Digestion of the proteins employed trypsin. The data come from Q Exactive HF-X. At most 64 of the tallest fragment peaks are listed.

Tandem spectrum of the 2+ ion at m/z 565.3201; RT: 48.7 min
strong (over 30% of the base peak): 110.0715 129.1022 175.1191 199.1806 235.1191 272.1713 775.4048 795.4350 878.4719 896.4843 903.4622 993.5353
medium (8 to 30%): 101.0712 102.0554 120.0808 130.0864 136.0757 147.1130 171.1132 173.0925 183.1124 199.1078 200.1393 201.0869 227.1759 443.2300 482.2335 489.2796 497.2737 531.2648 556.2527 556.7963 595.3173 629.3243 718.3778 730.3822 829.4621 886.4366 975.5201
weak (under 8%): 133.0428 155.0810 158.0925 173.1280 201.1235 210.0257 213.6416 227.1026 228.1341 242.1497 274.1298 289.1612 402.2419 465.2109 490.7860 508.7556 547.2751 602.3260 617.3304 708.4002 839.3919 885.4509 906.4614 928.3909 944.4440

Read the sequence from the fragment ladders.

For precursor m/z 565.3201 and charge 2+: neutral mass 1128.626 Da.

y ladder, read from the C-terminal end, beginning with water plus a proton (19.018):
y1 175.1191: +156.1013 = R
y2 289.1612: +114.0421 = N
y3 402.2419: +113.0807 = L/I
y4 489.2796: +87.0377 = S
y5 617.3304: +128.0508 = Q
y6 718.3778: +101.0474 = T
y7 775.4048: +57.0270 = G
y8 903.4622: +128.0574 = Q
Last y ion to MH+: 226.17 = possibly L/I + L/I

The steps fix {226.17}QGTQSLNR, where a mass stands for residues that they leave open. Leu and Ile weigh the same, so both are written L.

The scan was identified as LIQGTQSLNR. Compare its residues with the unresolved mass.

The gap of 226.17 is LI, calculated 226.168.
Its calculated mass is 1128.625 Da, and the precursor gives 1128.626.

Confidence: 0.99
Peak assignments: 903.4622 -> y8 | 775.4048 -> y7 | 199.1806 -> a2 | 175.1191 -> y1 | 556.7963 -> parent-NH3++ | 443.2300 -> y8-H2O++ | 886.4366 -> y8-NH3 | 101.0712 -> Imm-Q | 489.2796 -> y4 | 227.1759 -> b2 | 718.3778 -> y6 | 885.4509 -> y8-H2O | 158.0925 -> y1-NH3 | 617.3304 -> y5 | 289.1612 -> y2 | 402.2419 -> y3